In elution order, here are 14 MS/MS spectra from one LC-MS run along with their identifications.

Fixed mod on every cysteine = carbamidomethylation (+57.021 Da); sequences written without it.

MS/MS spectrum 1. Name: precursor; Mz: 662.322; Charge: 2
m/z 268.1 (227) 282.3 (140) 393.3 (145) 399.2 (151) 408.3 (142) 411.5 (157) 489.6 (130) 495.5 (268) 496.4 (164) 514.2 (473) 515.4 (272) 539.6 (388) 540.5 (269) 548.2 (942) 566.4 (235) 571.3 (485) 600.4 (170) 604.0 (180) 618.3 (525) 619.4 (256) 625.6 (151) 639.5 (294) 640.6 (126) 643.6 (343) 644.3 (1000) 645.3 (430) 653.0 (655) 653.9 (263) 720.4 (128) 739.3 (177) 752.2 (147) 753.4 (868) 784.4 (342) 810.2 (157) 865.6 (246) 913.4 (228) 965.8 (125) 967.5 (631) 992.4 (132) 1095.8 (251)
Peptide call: DIQDVNVEEEK(+6.02)
How sure: secure, 99%
Alternatives: nothing close
Theoretical neutral mass: 1322.6297 Da
Share of listed intensity explained: 36%
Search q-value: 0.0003
Source protein: Cytochrome b-245 chaperone 1 (Cybc1, Q3TYS2)
Protein's organism: Mus musculus
Precursor neutral mass: 1322.629 Da
Ions assigned:
ion	m/z
y2	282.3
y3-H2O	393.3
y9++	548.2
b5	571.3
prec-H2O++	653.0
y6	753.4
b7	784.4
b8	913.4
y8	967.5

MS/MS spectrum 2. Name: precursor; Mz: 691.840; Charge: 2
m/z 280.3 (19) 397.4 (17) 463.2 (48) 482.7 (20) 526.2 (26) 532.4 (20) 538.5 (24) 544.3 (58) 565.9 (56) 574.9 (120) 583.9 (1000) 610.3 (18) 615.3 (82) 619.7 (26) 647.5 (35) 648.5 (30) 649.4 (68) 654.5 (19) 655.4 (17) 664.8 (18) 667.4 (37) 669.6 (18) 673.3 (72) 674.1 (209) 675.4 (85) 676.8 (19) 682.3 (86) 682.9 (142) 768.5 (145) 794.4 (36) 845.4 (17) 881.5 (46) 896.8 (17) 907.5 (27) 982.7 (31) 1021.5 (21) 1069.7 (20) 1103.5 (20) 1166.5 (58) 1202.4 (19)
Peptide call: TDPSTLTEEEVR(+6.02)
How sure: secure, 99%
Alternatives: nothing close
Theoretical neutral mass: 1381.6668 Da
Share of listed intensity explained: 63%
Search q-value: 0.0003
Source protein: Monofunctional C1-tetrahydrofolate synthase, mitochondrial (Mthfd1l, Q3V3R1)
Protein's organism: Mus musculus
Precursor neutral mass: 1381.665 Da
Ions assigned:
ion	m/z
y2	280.3
y4	538.5
y10-H2O++	574.9
y10++	583.9
b6	615.3
y5-H2O	649.4
y5	667.4
prec-H2O++	682.9
y6	768.5
b8	845.4
y7	881.5
y8	982.7
y10	1166.5

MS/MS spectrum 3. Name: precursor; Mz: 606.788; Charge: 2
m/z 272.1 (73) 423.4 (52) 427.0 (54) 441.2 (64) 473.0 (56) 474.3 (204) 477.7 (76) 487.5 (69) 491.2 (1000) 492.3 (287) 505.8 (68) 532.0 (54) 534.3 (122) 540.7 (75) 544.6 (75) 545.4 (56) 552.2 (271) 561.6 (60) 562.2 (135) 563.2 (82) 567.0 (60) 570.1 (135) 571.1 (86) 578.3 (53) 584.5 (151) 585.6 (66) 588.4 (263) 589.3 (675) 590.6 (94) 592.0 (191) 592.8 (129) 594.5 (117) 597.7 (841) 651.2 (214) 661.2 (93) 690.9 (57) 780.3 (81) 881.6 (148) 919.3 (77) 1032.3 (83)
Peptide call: DSETEVEELR(+6.02)
How sure: secure, 99%
Alternatives: nothing close
Theoretical neutral mass: 1211.5613 Da
Share of listed intensity explained: 34%
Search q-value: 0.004
Source protein: Oxidation resistance protein 1 (Oxr1, Q4KMM3)
Protein's organism: Mus musculus
Precursor neutral mass: 1211.561 Da
Ions assigned:
ion	m/z
y3	423.4
y7++	441.2
y8++	505.8
y4-H2O	534.3
y4	552.2
b5	562.2
prec-H2O++	597.7
y5	651.2
b6	661.2
y6	780.3
y7	881.6
b8	919.3
b9	1032.3

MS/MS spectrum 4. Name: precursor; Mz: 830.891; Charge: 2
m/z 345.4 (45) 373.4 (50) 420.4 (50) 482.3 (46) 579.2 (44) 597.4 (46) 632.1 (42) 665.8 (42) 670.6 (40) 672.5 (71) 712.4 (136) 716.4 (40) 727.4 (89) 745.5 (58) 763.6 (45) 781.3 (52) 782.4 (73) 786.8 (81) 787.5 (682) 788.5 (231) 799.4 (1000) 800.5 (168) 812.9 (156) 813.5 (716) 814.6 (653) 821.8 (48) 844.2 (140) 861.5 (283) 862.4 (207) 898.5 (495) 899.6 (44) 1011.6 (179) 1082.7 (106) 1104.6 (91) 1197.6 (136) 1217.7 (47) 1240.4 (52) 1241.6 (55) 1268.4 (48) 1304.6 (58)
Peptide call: FGSTADALVSDDEATR(+6.02)
How sure: secure, 99%
Alternatives: nothing close
Theoretical neutral mass: 1659.7683 Da
Share of listed intensity explained: 38%
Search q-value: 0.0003
Source protein: Transport and Golgi organization protein 1 homolog (Mia3, Q8BI84)
Protein's organism: Mus musculus
Precursor neutral mass: 1659.767 Da
Ions assigned:
ion	m/z
y4	482.3
y5	597.4
y6	712.4
b8-H2O	745.5
b8	763.6
y7-NH3	782.4
y7	799.4
y7 isotope	800.5
y8	898.5
y8 isotope	899.6
y9	1011.6
y10	1082.7
y11	1197.6

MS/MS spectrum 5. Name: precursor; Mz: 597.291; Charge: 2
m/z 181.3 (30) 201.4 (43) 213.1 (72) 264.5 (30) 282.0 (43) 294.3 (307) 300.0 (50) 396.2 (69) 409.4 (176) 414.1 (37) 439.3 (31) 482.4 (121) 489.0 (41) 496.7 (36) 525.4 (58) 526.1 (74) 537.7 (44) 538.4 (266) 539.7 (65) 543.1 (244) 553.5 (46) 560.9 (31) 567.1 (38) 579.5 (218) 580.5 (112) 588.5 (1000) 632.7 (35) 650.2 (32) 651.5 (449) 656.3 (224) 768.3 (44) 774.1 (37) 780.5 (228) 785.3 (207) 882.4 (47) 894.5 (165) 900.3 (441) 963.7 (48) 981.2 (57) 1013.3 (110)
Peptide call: DPSNELEDLR(+6.02)
How sure: secure, 99%
Alternatives: nothing close
Theoretical neutral mass: 1192.5667 Da
Share of listed intensity explained: 83%
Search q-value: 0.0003
Source protein: Nesprin-3 (Syne3, Q4FZC9)
Protein's organism: Mus musculus
Precursor neutral mass: 1192.567 Da
Ions assigned:
ion	m/z
y1	181.3
b2	213.1
b3-H2O	282.0
y2	294.3
b3	300.0
b4-H2O	396.2
y3	409.4
b4	414.1
y8-H2O++	482.4
b5-NH3	526.1
y4	538.4
y9++	539.7
b5	543.1
prec-H2O++	588.5
y5	651.5
b6	656.3
b7-NH3	768.3
y6	780.5
b7	785.3
b8-H2O	882.4
y7	894.5
b8	900.3
b9	1013.3

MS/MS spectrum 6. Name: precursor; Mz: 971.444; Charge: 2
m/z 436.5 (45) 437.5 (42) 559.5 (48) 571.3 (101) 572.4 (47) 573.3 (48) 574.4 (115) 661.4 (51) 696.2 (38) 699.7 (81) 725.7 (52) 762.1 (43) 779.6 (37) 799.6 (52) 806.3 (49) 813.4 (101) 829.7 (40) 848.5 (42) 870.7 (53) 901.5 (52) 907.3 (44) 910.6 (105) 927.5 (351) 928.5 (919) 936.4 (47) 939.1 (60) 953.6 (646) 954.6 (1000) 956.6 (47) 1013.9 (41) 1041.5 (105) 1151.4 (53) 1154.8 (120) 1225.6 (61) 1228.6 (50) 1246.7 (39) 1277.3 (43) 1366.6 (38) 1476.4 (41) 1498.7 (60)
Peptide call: AEENGSEALMTLDDQANK(+6.02)
How sure: probable, 85%
Alternatives: nothing close
Theoretical neutral mass: 1940.8729 Da
Share of listed intensity explained: 16%
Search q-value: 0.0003
Source protein: Disabled homolog 2 (Dab2, P98078)
Protein's organism: Mus musculus
Precursor neutral mass: 1940.873 Da
Ions assigned:
ion	m/z
b6-NH3	571.3
b6-NH3 isotope	572.4
y6	696.2
b9	901.5
y8	910.6
y9	1041.5
y10	1154.8
y11	1225.6
b12-H2O	1228.6
b12	1246.7
y14	1498.7

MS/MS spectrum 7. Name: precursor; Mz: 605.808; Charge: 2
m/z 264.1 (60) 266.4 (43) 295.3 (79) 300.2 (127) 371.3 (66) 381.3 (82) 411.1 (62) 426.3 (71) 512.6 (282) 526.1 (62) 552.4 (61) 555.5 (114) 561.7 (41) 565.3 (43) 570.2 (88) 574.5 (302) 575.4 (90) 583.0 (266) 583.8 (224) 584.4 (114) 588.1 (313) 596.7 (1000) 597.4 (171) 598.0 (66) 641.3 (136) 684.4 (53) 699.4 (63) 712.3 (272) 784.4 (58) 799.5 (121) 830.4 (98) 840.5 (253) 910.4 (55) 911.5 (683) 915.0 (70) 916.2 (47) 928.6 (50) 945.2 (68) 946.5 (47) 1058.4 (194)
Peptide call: DAIAQAEMDLK(+6.02)
How sure: secure, 99%
Alternatives: nothing close
Theoretical neutral mass: 1209.6007 Da
Share of listed intensity explained: 59%
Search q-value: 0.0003
Source protein: Calcium uniporter protein, mitochondrial (Mcu, Q3UMR5)
Protein's organism: Mus musculus
Precursor neutral mass: 1209.601 Da
Ions assigned:
ion	m/z
y2	266.4
b3	300.2
b4	371.3
y3	381.3
y9++ or y4	512.6
b6-H2O	552.4
b6	570.2
prec-H2O++	596.7
y5	641.3
b7	699.4
y6	712.3
b8	830.4
y7	840.5
y8	911.5
b9-NH3	928.6
b9	945.2
b10	1058.4

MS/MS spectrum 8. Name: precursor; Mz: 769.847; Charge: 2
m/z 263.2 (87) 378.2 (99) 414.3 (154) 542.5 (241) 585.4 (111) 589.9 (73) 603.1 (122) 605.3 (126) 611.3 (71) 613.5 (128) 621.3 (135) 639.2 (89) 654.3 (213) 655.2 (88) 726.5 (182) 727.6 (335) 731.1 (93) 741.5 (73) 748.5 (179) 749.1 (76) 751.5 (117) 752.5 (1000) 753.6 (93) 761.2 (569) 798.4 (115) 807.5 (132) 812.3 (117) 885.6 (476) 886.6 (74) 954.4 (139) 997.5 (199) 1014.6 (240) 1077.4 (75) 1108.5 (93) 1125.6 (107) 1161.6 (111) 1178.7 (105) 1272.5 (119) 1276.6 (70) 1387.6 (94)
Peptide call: DFDFESANAQFNK(+6.02)
How sure: secure, 99%
Alternatives: nothing close
Theoretical neutral mass: 1537.6781 Da
Share of listed intensity explained: 56%
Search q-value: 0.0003
Source protein: Protein LSM14 homolog A (Lsm14a, Q8K2F8)
Protein's organism: Mus musculus
Precursor neutral mass: 1537.679 Da
Ions assigned:
ion	m/z
b2	263.2
b3	378.2
y3	414.3
y4	542.5
y5	613.5
y11++	639.2
b5	654.3
b5 isotope	655.2
y6	727.6
b6	741.5
prec-H2O++	761.2
y7	798.4
b7	812.3
y8	885.6
y8 isotope	886.6
b9	997.5
y9	1014.6
b10-NH3	1108.5
b10	1125.6
y10	1161.6
b11	1272.5
y11	1276.6

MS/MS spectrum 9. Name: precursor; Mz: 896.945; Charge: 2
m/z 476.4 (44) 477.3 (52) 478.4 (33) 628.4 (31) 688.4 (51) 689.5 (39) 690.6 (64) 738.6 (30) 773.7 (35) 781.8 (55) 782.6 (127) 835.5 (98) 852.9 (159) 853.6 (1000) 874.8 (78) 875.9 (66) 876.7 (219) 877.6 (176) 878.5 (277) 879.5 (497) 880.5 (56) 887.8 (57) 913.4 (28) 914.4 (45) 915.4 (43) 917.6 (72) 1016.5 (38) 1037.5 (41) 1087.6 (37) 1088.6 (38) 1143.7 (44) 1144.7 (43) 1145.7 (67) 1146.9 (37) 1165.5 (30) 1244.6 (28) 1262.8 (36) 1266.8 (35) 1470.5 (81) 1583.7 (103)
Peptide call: DNPEATQQMNDLIIGK(+6.02)
How sure: probable, 90%
Alternatives: nothing close
Theoretical neutral mass: 1791.8768 Da
Share of listed intensity explained: 12%
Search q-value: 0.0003
Source protein: E3 ubiquitin-protein ligase UBR4 (Ubr4, A2AN08)
Protein's organism: Mus musculus
Precursor neutral mass: 1791.875 Da
Ions assigned:
ion	m/z
b6	628.4
y14++	782.6
y9	1037.5
y10	1165.5
b11	1244.6
y11	1266.8
b13	1470.5
b14	1583.7

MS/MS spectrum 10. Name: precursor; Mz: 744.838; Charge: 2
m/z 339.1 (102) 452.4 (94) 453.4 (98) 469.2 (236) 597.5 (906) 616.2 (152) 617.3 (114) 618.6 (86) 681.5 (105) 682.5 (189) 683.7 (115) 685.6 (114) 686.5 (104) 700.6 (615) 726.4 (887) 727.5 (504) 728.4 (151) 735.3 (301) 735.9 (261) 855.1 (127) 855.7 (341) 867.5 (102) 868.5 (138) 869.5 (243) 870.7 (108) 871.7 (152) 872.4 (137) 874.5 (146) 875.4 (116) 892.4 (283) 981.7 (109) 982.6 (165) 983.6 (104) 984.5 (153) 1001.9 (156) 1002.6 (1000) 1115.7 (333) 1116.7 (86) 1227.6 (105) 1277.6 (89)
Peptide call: DNGSIFEEPFDGR(+6.02)
How sure: probable, 90%
Alternatives: nothing close
Theoretical neutral mass: 1487.6624 Da
Share of listed intensity explained: 57%
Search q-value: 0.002
Source protein: Scavenger receptor class A member 5 (Scara5, Q8K299)
Protein's organism: Mus musculus
Precursor neutral mass: 1487.661 Da
Ions assigned:
ion	m/z
b5-H2O	469.2
y5	597.5
b6-H2O	616.2
y6	726.4
y6 isotope	727.5
prec-H2O++	735.9
y7	855.7
b8-H2O	874.5
b8	892.4
y8-H2O	984.5
y8	1002.6
y9	1115.7
y9 isotope	1116.7

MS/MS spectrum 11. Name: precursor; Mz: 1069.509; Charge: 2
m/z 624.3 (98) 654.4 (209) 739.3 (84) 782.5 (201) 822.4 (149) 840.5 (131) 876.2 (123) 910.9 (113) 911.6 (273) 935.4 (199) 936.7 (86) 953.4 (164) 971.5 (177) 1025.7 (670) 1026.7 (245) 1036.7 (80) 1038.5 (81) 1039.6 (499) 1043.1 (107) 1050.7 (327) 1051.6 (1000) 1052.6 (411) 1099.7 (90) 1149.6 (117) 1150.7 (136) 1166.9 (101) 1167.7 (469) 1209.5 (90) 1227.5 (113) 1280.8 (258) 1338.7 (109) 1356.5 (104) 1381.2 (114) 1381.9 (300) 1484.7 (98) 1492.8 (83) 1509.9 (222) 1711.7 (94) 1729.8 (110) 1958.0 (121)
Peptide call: EEELQQTLQQEQNMLDR(+6.02)
How sure: secure, 99%
Alternatives: nothing close
Theoretical neutral mass: 2137.0053 Da
Share of listed intensity explained: 46%
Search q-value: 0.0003
Source protein: Plectin (Plec, Q9QXS1)
Protein's organism: Mus musculus
Precursor neutral mass: 2137.003 Da
Ions assigned:
ion	m/z
y5	654.4
y6	782.5
b7-H2O	840.5
y14++	876.2
y7	911.6
b8	971.5
y8	1039.6
b9	1099.7
y9-H2O	1149.6
y9-NH3	1150.7
y9	1167.7
y10	1280.8
b11-H2O	1338.7
y11	1381.9
b12	1484.7
y12-NH3	1492.8
y12	1509.9
b14	1729.8
b16	1958.0

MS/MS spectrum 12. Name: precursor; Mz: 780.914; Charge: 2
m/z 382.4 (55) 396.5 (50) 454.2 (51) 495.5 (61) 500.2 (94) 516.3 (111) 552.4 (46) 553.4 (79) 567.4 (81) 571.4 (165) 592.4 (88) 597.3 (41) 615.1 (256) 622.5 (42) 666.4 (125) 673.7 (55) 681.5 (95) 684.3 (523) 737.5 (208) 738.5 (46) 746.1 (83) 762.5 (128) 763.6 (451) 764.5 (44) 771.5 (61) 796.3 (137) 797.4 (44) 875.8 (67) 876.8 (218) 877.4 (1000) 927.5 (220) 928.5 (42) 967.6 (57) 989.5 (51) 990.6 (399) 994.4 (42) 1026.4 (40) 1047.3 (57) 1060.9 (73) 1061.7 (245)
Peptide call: GDVDLALPNVEGDLK(+6.02)
How sure: probable, 90%
Alternatives: nothing close
Theoretical neutral mass: 1559.8138 Da
Share of listed intensity explained: 50%
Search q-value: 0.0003
Source protein: AHNAK nucleoprotein (Ahnak, E9Q616)
Protein's organism: Mus musculus
Precursor neutral mass: 1559.813 Da
Ions assigned:
ion	m/z
b5	500.2
b6-H2O	553.4
y5	567.4
b6	571.4
y6	666.4
b7	684.3
y7-H2O	762.5
y8	877.4
y9	990.6
b10	994.4
y10	1061.7

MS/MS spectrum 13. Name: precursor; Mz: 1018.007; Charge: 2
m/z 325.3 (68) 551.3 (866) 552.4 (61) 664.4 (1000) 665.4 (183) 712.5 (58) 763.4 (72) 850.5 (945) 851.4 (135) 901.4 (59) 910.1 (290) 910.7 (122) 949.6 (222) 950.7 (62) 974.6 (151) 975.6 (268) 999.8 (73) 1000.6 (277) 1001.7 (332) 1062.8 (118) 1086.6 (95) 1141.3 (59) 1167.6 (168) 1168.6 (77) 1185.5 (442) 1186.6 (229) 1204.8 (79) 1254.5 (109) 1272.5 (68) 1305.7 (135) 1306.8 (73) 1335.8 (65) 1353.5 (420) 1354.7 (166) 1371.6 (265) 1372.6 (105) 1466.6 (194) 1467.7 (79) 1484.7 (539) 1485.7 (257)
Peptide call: DTPTQEDWLVSVLPEGSR(+6.02)
How sure: probable, 90%
Alternatives: nothing close
Theoretical neutral mass: 2034.0001 Da
Share of listed intensity explained: 72%
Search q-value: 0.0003
Source protein: Xaa-Pro aminopeptidase 1 (Xpnpep1, Q6P1B1)
Protein's organism: Mus musculus
Precursor neutral mass: 2033.999 Da
Ions assigned:
ion	m/z
y3	325.3
y5	551.3
y5 isotope	552.4
y6	664.4
y6 isotope	665.4
y7	763.4
y8	850.5
y8 isotope	851.4
y16++	910.1
y9	949.6
y9 isotope	950.7
y10	1062.8
b9	1086.6
b10-H2O	1167.6
b10	1185.5
b10 isotope	1186.6
b11-H2O	1254.5
b11	1272.5
b12	1371.6
b12 isotope	1372.6
b13-H2O	1466.6
b13	1484.7
b13 isotope	1485.7

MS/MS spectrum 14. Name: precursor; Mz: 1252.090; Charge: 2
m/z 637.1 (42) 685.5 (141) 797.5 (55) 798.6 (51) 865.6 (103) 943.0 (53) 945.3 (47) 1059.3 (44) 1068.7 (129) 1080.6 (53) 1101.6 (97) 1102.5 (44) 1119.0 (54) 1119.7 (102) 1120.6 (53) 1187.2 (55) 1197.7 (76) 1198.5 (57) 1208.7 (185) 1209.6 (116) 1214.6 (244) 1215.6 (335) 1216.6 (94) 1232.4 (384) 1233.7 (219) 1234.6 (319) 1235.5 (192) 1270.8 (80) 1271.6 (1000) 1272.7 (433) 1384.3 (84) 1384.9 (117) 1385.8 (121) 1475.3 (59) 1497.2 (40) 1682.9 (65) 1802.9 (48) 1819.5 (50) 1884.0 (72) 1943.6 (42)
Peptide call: DDEFLSNGQLLPDNFIAACTEK(+6.02)
How sure: probable, 90%
Alternatives: nothing close
Theoretical neutral mass: 2502.1680 Da
Share of listed intensity explained: 60%
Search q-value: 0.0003
Source protein: S-formylglutathione hydrolase (Esd, Q9R0P3)
Protein's organism: Mus musculus
Precursor neutral mass: 2502.165 Da
Ions assigned:
ion	m/z
y6	685.5
y8	945.3
b10-H2O	1101.6
b10	1119.7
b10 isotope	1120.6
b11-H2O	1214.6
b11-NH3	1215.6
b11-NH3 isotope	1216.6
b11	1232.4
y11	1271.6
y11 isotope	1272.7
y12	1384.9
y12 isotope	1385.8
y15	1682.9
y17	1884.0

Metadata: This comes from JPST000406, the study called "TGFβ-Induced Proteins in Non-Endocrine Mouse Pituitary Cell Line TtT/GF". This sample is of Mus musculus origin. Sample conditions: strain: TtT/GF; material: cultured cells; silac mix: vehicle (light) and SB431542 TGFβ receptor I inhibitor (heavy); fraction: fraction 1. Peptides were generated by digestion with trypsin. These spectra were measured on LTQ Orbitrap. The fragment scans are low resolution (about ±0.5 m/z).